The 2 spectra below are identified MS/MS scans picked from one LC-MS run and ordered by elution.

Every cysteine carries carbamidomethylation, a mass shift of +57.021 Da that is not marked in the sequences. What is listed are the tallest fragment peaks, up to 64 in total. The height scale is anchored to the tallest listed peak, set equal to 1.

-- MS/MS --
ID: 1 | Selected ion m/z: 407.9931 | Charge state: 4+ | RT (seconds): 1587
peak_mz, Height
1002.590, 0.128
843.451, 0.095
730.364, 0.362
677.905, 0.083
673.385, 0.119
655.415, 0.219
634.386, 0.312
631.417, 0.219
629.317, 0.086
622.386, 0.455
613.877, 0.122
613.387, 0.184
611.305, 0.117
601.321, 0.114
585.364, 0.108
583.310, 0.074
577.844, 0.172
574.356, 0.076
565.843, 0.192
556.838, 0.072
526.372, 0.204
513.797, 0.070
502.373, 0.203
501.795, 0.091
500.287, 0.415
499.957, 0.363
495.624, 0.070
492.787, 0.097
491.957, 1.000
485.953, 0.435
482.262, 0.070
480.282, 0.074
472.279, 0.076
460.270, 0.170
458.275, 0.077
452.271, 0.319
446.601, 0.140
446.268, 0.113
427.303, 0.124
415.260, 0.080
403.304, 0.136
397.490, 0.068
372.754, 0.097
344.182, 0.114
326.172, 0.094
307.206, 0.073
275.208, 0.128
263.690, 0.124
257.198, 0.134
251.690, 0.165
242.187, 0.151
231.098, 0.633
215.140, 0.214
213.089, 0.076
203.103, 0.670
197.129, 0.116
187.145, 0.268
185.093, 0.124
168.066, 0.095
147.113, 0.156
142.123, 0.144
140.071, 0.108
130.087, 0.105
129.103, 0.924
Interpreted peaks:
* 147.113 = y1
* 275.208 = y2
* 403.304 = y3
* 502.373 = y4
* 251.690 = y4++
* 631.417 = y5
* 372.754 = y6++
* 1002.590 = y8
* 501.795 = y8++
* 565.843 = y9++
* 622.386 = y10++
* 415.260 = y10+++
* 458.275 = y11+++
* 491.957 = y12+++
* 129.103 = y1-H2O
* 130.087 = y1-NH3
* 257.198 = y2-H2O
* 307.206 = y5-H2O++
* 492.787 = y8-H2O++
* 556.838 = y9-H2O++
* 613.387 = y10-H2O++
* 613.877 = y10-NH3++
* 677.905 = y11-H2O++
* 326.172 = internal TEL-H2O
* 344.182 = internal TEL
* 472.279 = internal TELK
Top candidate: (+42.01)-ITELKEEIEVKKK - 0.98
Mods: acetylation on the N-terminus; Error: +2.2 ppm; Bond coverage: 11 of 12; Organism: Homo sapiens

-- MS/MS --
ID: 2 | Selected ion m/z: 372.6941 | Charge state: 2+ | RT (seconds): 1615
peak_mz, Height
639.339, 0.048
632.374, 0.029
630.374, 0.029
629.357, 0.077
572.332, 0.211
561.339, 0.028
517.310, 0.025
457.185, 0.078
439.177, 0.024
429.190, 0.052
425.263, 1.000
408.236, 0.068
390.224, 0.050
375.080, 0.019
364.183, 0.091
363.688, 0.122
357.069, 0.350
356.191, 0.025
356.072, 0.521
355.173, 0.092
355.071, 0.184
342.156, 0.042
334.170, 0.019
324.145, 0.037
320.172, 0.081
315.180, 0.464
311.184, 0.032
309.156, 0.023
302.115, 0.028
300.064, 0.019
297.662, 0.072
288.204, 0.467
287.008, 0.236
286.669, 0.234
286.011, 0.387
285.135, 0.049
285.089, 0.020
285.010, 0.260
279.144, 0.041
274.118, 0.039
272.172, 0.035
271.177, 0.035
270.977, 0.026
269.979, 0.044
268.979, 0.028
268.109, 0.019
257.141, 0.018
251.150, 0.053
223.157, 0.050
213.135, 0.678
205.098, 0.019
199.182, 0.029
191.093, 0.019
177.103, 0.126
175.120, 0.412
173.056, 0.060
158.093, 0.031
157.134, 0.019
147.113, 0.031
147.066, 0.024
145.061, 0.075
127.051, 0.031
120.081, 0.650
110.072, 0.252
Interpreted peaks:
* 175.120 = y1
* 288.204 = y2
* 425.263 = y3
* 572.332 = y4
* 286.669 = y4++
* 629.357 = y5
* 315.180 = y5++
* 173.056 = b2
* 457.185 = b4
* 158.093 = y1-NH3
* 271.177 = y2-NH3
* 408.236 = y3-NH3
* 302.115 = b3-H2O
* 439.177 = b4-H2O
* 145.061 = a2
* 429.190 = a4
* 363.688 = precursor-H2O++
* 364.183 = precursor-NH3++
* 177.103 = internal GF-CO
* 205.098 = internal GF
* 223.157 = internal HI-CO
* 251.150 = internal HI
* 257.141 = internal FH-CO
* 285.135 = internal FH
* 342.156 = internal GFH
* 110.072 = imm H
* 120.081 = imm F
Top candidate: DGFHIR - 0.98
Mods: none; Error: +2.9 ppm; Bond coverage: 5 of 5; Organism: Homo sapiens

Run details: Sample: Homo sapiens. For digestion, trypsin was used. Frag. method: HCD.